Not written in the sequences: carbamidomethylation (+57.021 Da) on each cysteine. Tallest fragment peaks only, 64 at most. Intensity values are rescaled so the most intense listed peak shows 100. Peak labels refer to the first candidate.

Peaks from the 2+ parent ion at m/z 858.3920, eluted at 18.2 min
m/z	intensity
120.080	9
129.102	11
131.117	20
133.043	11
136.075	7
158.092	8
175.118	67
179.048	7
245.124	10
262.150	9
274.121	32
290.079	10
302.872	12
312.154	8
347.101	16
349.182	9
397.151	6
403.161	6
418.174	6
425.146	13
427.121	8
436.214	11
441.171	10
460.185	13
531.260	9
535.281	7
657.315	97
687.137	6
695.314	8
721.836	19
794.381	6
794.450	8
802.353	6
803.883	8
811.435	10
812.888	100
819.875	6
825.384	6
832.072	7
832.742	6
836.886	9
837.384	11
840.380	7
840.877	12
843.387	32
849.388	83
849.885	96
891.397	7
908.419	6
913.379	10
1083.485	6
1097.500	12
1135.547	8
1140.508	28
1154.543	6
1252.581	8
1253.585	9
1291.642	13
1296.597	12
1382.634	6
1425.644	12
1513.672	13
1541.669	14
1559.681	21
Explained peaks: 133.043 imm(C(cam)), 158.092 y1-NH3, 175.118 y1, 245.124 y2-NH3, 262.150 y2, 274.121 b2, 349.182 y3, 397.151 a3, 425.146 b3, 436.214 y4, 531.260 y10-NH3 2+, 535.281 y5, 695.314 y6, 721.836 y14 2+, 794.381 y7, 849.388 precursor-H2O 2+, 849.885 precursor-NH3 2+, 891.397 y8-NH3, 908.419 y8, 1135.547 y11, 1291.642 y13, 1425.644 y14-NH3, 1513.672 a15, 1541.669 b15
What it could be:
* LCEGVGAVNVCVSSSR plus a sodium ion in place of a proton (+21.982 Da), site not determined, probable
Neutral mass: 1714.769 Da

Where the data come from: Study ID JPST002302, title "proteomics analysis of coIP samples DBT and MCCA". The sample was prepared from Mus musculus. Digest: trypsin. The instrument in this experiment was Q Exactive; ions were fragmented by HCD.